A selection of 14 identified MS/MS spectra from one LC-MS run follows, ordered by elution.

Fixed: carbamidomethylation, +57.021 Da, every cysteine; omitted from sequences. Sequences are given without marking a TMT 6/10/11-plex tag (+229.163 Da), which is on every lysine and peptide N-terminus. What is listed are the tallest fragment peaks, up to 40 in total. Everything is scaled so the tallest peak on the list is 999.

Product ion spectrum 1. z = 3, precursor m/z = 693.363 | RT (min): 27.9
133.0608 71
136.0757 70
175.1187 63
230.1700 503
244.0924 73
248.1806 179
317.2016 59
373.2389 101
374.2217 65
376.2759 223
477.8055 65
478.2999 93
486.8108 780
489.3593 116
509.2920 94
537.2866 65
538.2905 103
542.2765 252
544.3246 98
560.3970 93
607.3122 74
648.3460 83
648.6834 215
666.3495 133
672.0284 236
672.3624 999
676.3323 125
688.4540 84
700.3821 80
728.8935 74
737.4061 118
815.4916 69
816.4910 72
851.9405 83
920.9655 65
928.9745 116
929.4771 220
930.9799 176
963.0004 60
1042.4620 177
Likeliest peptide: M(ox)NDQGAEDQRQALK (highly likely, 90%)
Modified residues: oxidation on M1 | Neutral mass: 2077.067 Da
Peak labels: 230.1700 whole tag; 376.2759 y1; 478.2999 y6-17(2+); 486.8108 y6(2+); 489.3593 y2; 542.2765 b3-64; 544.3246 y7(2+); 560.3970 y3; 672.0284 prec-64(3+); 688.4540 y4; 1042.4620 b8-64

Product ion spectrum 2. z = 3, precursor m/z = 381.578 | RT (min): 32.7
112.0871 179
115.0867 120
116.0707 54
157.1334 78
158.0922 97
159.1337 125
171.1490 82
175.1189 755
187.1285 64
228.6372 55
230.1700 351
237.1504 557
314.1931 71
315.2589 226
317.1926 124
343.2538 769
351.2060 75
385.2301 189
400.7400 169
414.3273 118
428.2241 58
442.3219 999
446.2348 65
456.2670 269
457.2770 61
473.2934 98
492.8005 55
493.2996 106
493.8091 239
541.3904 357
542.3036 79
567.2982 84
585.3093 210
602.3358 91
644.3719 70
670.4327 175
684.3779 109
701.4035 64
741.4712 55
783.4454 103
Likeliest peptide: IVVEAARR (almost certain, 99%)
Modified residues: only the fixed ones | Neutral mass: 1141.712 Da
Peak labels: 112.0871 imm. R-17; 158.0922 y1-17; 175.1189 y1; 228.6372 y4-17(2+); 230.1700 whole tag; 237.1504 y4(2+); 314.1931 y2-17; 315.2589 a1; 343.2538 b1; 351.2060 y6(2+); 385.2301 y3-17; 400.7400 y7(2+); 414.3273 a2; 428.2241 EAAR internal; 442.3219 b2; 456.2670 y4-17; 473.2934 y4; 541.3904 b3; 585.3093 y5-17; 602.3358 y5; 670.4327 b4; 684.3779 y6-17; 701.4035 y6; 741.4712 b5; 783.4454 y7-17

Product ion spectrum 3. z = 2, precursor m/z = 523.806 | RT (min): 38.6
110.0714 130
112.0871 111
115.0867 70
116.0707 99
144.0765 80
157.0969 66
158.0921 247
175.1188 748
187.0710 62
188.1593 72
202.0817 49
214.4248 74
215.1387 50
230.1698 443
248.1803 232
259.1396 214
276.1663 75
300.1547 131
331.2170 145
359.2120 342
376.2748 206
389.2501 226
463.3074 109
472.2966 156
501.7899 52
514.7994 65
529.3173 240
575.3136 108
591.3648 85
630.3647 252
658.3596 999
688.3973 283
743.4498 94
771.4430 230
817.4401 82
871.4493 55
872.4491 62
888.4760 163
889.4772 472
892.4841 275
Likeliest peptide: ELGEITR (almost certain, 99%)
Modified residues: only the fixed ones | Neutral mass: 1045.597 Da
Peak labels: 112.0871 imm. R-17; 158.0921 y1-17; 175.1188 y1; 187.0710 GE internal; 215.1387 IT internal; 230.1698 whole tag; 259.1396 y2-17; 276.1663 y2; 300.1547 LGE internal; 331.2170 a1; 359.2120 b1; 389.2501 y3; 472.2966 b2; 514.7994 prec-18(2+); 529.3173 b3; 575.3136 y5; 630.3647 a4; 658.3596 b4; 688.3973 y6; 743.4498 a5; 771.4430 b5

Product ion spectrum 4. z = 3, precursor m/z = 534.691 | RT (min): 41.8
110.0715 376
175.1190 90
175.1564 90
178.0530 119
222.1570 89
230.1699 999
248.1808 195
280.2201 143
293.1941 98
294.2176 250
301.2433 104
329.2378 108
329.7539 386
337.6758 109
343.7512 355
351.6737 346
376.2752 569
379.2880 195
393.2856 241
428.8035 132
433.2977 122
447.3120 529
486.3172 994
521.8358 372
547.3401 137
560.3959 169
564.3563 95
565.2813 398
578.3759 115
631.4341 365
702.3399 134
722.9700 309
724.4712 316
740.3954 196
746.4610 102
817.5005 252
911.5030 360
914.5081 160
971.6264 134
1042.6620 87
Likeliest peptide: KVVADAIAK (almost certain, 99%)
Modified residues: only the fixed ones | Neutral mass: 1601.051 Da
Peak labels: 230.1699 whole tag; 294.2176 b1(2+); 343.7512 b2(2+); 376.2752 y1; 393.2856 b3(2+); 428.8035 b4(2+); 447.3120 y2; 486.3172 b5(2+); 521.8358 b6(2+); 560.3959 y3; 578.3759 b7(2+); 631.4341 y4; 746.4610 y5; 817.5005 y6; 971.6264 b5; 1042.6620 b6

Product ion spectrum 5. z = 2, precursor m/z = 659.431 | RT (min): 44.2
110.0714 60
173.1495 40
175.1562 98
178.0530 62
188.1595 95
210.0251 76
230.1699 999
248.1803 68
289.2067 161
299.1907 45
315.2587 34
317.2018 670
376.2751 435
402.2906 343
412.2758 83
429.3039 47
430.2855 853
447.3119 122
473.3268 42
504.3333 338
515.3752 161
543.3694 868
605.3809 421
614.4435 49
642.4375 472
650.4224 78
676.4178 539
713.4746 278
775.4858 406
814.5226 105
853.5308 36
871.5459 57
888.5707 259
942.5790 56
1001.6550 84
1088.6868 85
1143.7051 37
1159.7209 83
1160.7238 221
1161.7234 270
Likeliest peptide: SIIVATGAK (almost certain, 99%)
Modified residues: only the fixed ones | Neutral mass: 1316.847 Da
Peak labels: 230.1699 whole tag; 289.2067 a1; 317.2018 b1; 376.2751 y1; 402.2906 a2; 412.2758 b2-18; 429.3039 y2-18; 430.2855 b2; 447.3119 y2; 504.3333 y3; 515.3752 a3; 543.3694 b3; 605.3809 y4; 614.4435 a4; 642.4375 b4; 650.4224 prec-18(2+); 676.4178 y5; 713.4746 b5; 775.4858 y6; 814.5226 b6; 853.5308 b7-18; 871.5459 b7; 888.5707 y7; 942.5790 b8; 1001.6550 y8

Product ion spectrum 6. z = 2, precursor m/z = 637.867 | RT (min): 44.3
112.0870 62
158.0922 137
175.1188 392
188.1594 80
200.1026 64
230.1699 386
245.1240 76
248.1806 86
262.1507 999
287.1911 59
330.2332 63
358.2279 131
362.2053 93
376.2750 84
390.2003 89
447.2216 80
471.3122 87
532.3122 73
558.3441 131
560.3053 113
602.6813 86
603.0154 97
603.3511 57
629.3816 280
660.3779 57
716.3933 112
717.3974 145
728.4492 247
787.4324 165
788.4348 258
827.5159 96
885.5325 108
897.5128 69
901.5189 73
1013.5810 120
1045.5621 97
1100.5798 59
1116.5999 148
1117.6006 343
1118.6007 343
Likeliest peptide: GALSAVVADSR (almost certain, 99%)
Modified residues: only the fixed ones | Neutral mass: 1273.719 Da
Peak labels: 112.0870 imm. R-17; 158.0922 y1-17; 175.1188 y1; 230.1699 whole tag; 245.1240 y2-17; 262.1507 y2; 287.1911 b1; 330.2332 a2; 358.2279 b2; 471.3122 b3; 558.3441 b4; 629.3816 b5; 728.4492 b6; 827.5159 b7; 1013.5810 b9

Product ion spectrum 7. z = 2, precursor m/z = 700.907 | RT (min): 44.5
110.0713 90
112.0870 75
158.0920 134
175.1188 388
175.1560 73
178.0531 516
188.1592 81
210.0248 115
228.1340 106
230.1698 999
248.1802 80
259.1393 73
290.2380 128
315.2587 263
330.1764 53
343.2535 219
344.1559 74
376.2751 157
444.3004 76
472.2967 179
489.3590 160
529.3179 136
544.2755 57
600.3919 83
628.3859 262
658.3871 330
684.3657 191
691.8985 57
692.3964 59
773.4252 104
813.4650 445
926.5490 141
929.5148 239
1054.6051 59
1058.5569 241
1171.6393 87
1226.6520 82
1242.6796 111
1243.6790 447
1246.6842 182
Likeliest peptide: IEGVANLQATR (almost certain, 99%)
Modified residues: only the fixed ones | Neutral mass: 1399.799 Da
Peak labels: 112.0870 imm. R-17; 158.0920 y1-17; 175.1188 y1; 228.1340 NL internal; 230.1698 whole tag; 259.1393 y2-17; 315.2587 a1; 330.1764 y3-17; 343.2535 b1; 444.3004 a2; 472.2967 b2; 529.3179 b3; 600.3919 a4; 628.3859 b4; 691.8985 prec-18(2+); 692.3964 prec-17(2+); 773.4252 y7; 813.4650 b6; 926.5490 b7; 929.5148 y9; 1054.6051 b8; 1058.5569 y10

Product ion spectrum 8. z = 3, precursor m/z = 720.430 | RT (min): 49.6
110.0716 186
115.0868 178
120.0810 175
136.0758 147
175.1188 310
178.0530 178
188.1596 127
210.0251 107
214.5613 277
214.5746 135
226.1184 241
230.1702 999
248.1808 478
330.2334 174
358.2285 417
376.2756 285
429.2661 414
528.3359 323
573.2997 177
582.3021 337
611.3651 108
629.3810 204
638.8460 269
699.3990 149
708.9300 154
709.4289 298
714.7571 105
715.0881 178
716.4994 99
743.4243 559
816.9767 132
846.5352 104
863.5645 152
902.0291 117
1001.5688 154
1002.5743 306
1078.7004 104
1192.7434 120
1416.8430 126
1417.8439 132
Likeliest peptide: QAVTNPQNTLFAIKR (almost certain, 99%)
Modified residues: only the fixed ones | Neutral mass: 2158.268 Da
Peak labels: 120.0810 imm. F; 175.1188 y1; 230.1702 whole tag; 330.2334 a1; 358.2285 b1; 429.2661 b2; 528.3359 b3; 611.3651 b4-18; 629.3810 b4; 708.9300 y10(2+); 714.7571 prec-17(3+); 715.0881 prec-17(3+) M+1; 716.4994 y4; 743.4243 b5; 846.5352 y5-17; 863.5645 y5; 1416.8430 y10; 1417.8439 y10 M+1

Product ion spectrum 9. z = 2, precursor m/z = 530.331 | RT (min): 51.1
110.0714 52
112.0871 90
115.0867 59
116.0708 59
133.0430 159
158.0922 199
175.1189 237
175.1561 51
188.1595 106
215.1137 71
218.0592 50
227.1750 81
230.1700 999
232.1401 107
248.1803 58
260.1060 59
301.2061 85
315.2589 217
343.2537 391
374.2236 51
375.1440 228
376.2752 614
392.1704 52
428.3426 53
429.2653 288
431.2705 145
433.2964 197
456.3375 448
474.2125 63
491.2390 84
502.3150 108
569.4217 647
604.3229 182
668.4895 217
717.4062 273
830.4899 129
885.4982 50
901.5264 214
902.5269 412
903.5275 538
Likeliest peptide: LILVCGR (almost certain, 99%)
Modified residues: only the fixed ones | Neutral mass: 1058.647 Da
Peak labels: 112.0871 imm. R-17; 133.0430 imm. C(cam); 158.0922 y1-17; 175.1189 y1; 215.1137 y2-17; 218.0592 CG internal; 227.1750 IL internal; 230.1700 whole tag; 232.1401 y2; 260.1060 VC internal; 315.2589 a1; 343.2537 b1; 375.1440 y3-17; 392.1704 y3; 428.3426 a2; 456.3375 b2; 474.2125 y4-17; 491.2390 y4; 569.4217 b3; 604.3229 y5; 668.4895 b4; 717.4062 y6

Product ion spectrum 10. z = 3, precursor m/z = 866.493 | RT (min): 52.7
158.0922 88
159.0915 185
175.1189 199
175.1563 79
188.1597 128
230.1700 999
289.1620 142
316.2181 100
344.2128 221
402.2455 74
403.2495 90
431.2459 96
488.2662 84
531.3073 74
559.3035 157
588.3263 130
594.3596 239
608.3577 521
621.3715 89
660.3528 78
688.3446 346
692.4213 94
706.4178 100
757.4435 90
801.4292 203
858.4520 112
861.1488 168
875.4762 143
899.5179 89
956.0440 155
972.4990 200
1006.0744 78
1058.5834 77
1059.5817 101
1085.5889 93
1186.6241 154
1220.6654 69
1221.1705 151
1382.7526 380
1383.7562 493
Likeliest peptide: NSGAELGKPVTIGNNVWIGGR (almost certain, 99%)
Modified residues: only the fixed ones | Neutral mass: 2596.457 Da
Peak labels: 158.0922 y1-17; 159.0915 imm. W; 175.1189 y1; 230.1700 whole tag; 289.1620 y3; 316.2181 a1; 344.2128 b1; 402.2455 y4; 403.2495 a2; 431.2459 b2; 488.2662 b3; 531.3073 a4; 559.3035 b4; 588.3263 y5; 608.3577 b8(2+); 660.3528 a5; 688.3446 b5; 706.4178 b10(2+); 801.4292 b6; 858.4520 b7; 956.0440 b15(2+); 972.4990 y9; 1085.5889 y10; 1186.6241 y11; 1382.7526 y13; 1383.7562 y13 M+1

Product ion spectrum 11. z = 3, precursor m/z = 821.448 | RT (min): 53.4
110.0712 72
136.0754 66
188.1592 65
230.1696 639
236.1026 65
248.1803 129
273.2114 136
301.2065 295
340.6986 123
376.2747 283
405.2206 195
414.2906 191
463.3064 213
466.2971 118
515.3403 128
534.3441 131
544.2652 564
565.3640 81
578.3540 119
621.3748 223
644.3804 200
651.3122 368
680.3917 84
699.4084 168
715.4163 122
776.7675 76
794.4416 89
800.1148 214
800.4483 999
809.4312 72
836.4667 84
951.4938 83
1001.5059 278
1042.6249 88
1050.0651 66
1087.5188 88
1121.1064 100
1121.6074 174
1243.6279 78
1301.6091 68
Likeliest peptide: ALTEANGDIELAIENM(ox)RK (highly likely, 90%)
Modified residues: oxidation on M16 | Neutral mass: 2461.322 Da
Peak labels: 230.1696 whole tag; 273.2114 a1; 301.2065 b1; 376.2747 y1; 414.2906 b2; 515.3403 b3; 644.3804 b4; 715.4163 b5; 800.1148 prec-64(3+); 1001.5059 b8; 1042.6249 y7-64; 1243.6279 b10
Looks chimeric with: VHVDEYDVDVIDSQSASK, 3+, precursor 822.09. Ions: 463.3064 y2; 466.2971 b2; 534.3441 y3; 565.3640 b3; 621.3748 y4; 680.3917 b4; 809.4312 b5; 836.4667 y6; 951.4938 y7; 1087.5188 b7; 1301.6091 b9

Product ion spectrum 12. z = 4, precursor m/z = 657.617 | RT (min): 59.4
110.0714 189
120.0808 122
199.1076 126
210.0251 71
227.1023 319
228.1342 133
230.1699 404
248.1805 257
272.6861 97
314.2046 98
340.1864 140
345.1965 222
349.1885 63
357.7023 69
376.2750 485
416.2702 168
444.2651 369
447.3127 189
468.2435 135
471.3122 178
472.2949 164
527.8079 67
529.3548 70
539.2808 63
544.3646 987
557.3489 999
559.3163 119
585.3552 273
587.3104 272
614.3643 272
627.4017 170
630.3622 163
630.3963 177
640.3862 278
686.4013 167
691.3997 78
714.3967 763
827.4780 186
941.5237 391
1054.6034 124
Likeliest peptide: AGLNEINLPELQAGSSIM(ox)PAK (almost certain, 99%)
Modified residues: oxidation on M18 | Neutral mass: 2626.439 Da
Peak labels: 230.1699 whole tag; 272.6861 y3(2+); 340.1864 LPE internal; 376.2750 y1; 447.3127 y2; 468.2435 PELQ internal; 471.3122 b3; 539.2808 PELQA internal; 544.3646 y3; 585.3552 b4; 627.4017 y4-64; 686.4013 a5; 691.3997 y4; 714.3967 b5; 827.4780 b6; 941.5237 b7; 1054.6034 b8

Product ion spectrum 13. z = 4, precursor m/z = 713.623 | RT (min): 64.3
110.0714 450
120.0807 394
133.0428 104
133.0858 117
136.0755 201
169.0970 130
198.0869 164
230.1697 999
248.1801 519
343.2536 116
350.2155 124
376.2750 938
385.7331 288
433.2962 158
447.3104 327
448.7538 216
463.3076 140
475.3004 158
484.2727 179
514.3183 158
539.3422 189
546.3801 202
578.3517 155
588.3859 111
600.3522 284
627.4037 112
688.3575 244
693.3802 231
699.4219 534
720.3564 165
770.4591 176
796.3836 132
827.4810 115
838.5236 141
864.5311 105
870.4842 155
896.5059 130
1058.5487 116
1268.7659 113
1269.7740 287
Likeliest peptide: ELAGVAGCAVAIAPPEM(ox)YIDMAK (highly likely, 90%)
Modified residues: oxidation on M17 | Neutral mass: 2850.463 Da
Peak labels: 133.0428 imm. C(cam); 136.0755 imm. Y; 230.1697 whole tag; 376.2750 y1; 447.3104 y2; 578.3517 y3; 600.3522 b4; 688.3575 y10-64(2+); 693.3802 y4; 699.4219 b5; 720.3564 y10(2+); 770.4591 b6; 827.4810 b7; 1058.5487 b9

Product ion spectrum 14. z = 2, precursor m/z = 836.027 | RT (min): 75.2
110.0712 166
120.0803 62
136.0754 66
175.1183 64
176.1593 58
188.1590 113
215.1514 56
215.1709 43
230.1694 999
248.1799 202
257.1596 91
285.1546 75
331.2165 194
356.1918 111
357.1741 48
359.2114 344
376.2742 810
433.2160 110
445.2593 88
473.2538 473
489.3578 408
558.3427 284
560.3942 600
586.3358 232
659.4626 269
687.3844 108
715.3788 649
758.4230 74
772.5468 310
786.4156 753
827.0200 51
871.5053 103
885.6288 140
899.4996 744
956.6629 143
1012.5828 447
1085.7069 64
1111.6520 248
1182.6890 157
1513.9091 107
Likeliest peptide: ENLEALLVALK (almost certain, 99%)
Modified residues: only the fixed ones | Neutral mass: 1670.039 Da
Peak labels: 230.1694 whole tag; 331.2165 a1; 357.1741 NLE internal; 359.2114 b1; 376.2742 y1; 445.2593 a2; 473.2538 b2; 489.3578 y2; 558.3427 a3; 560.3942 y3; 586.3358 b3; 659.4626 y4; 687.3844 a4; 715.3788 b4; 758.4230 a5; 772.5468 y5; 786.4156 b5; 827.0200 prec-18(2+); 871.5053 a6; 885.6288 y6; 899.4996 b6; 956.6629 y7; 1012.5828 b7; 1085.7069 y8; 1111.6520 b8; 1182.6890 b9

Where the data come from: Protease for the digest: trypsin.